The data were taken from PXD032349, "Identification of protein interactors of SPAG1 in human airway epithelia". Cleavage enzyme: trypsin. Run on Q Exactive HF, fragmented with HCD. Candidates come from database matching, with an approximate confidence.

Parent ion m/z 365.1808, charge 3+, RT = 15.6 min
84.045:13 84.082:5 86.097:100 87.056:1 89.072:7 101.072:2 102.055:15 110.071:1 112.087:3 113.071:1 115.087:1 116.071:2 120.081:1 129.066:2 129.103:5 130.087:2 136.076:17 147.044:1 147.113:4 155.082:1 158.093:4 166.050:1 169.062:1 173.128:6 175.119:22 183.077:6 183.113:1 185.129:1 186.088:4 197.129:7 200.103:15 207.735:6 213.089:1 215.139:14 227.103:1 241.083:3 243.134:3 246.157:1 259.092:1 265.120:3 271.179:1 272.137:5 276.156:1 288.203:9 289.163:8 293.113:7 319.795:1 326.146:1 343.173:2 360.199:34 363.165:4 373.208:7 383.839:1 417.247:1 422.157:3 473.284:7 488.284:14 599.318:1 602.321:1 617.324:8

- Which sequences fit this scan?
  AQYEEIANR - very high

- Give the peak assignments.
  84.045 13 imm. E-H2O
84.082 5 none
86.097 100 imm. L/I
87.056 1 imm. N
89.072 7 none
101.072 2 imm. Q
102.055 15 imm. E
110.071 1 none
112.087 3 imm. R-NH3
113.071 1 none
115.087 1 none
116.071 2 none
120.081 1 none
129.066 2 none
129.103 5 none
130.087 2 none
136.076 17 imm. Y
147.044 1 none
147.113 4 none
155.082 1 none
158.093 4 y1-NH3
166.050 1 none
169.062 1 none
173.128 6 none
175.119 22 y1
183.077 6 b2-NH3
183.113 1 none
185.129 1 int(IA)
186.088 4 int(AN)
197.129 7 none
200.103 15 b2
207.735 6 none
213.089 1 none
215.139 14 int(EI-CO)
227.103 1 none
241.083 3 int(EE-H2O)
243.134 3 int(EI)
246.157 1 none
259.092 1 int(EE)
265.120 3 int(YE-CO)
271.179 1 none
272.137 5 y2-NH3
276.156 1 none
288.203 9 none
289.163 8 y2
293.113 7 int(YE)
319.795 1 none
326.146 1 none
343.173 2 y3-NH3
360.199 34 y3
363.165 4 b3
373.208 7 none
383.839 1 none
417.247 1 none
422.157 3 int(YEE)
473.284 7 y4
488.284 14 none
599.318 1 none
602.321 1 y5
617.324 8 none

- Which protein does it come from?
  Keratin, type II cytoskeletal 5 (KRT5, P13647), residues 344 to 352.

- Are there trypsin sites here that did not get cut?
  No, none.

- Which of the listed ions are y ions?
  y1, y2, y3, y4 and y5.